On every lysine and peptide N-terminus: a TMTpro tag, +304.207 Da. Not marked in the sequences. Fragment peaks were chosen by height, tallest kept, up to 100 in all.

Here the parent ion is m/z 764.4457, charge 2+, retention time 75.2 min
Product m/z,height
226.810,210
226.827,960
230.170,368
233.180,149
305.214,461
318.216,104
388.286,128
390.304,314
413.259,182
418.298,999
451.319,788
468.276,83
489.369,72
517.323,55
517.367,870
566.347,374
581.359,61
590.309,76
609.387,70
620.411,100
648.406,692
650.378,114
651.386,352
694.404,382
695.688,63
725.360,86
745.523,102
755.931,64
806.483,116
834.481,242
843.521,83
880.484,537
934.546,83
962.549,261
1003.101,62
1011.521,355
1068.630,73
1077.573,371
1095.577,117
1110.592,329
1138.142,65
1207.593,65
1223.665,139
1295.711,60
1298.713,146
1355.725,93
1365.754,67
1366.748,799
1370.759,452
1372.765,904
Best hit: LVMWQDK (0.99)
Modified residues: only the fixed ones; Chemical formula: C58[13C]14H116N12[15N]4O17S; Precursor error: -0.5 ppm; Explained intensity: 53%; Backbone bonds with an ion: 6 of 6; Protein: Hemolysin-type calcium binding protein / bacteriocin (frpC, Q6ML14); Residues: 339-345; Organism: Bdellovibrio bacteriovorus
Peak identities:
y1: 451.319
y2: 566.347
y3: 694.404
y4: 880.484
y5: 1011.521
y6: 1110.592
b1: 418.298
b2: 517.367
b3: 648.406
b4: 834.481
b5: 962.549
b6: 1077.573
a1: 390.304
a2: 489.369
a3: 620.411
a5: 934.546
p-NH3²⁺: 755.931
whole tag: 305.214

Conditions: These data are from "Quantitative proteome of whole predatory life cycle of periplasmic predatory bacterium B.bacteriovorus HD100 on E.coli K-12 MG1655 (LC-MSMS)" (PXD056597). Organism of origin: Bdellovibrio bacteriovorus HD100. Sample conditions: strain: HD100 and K-12 MG1655; material: cell pellet; genotype: wild type; medium: Ca/HEPES buffer. Proteins were subjected to digestion with trypsin. Run on Orbitrap Fusion Lumos.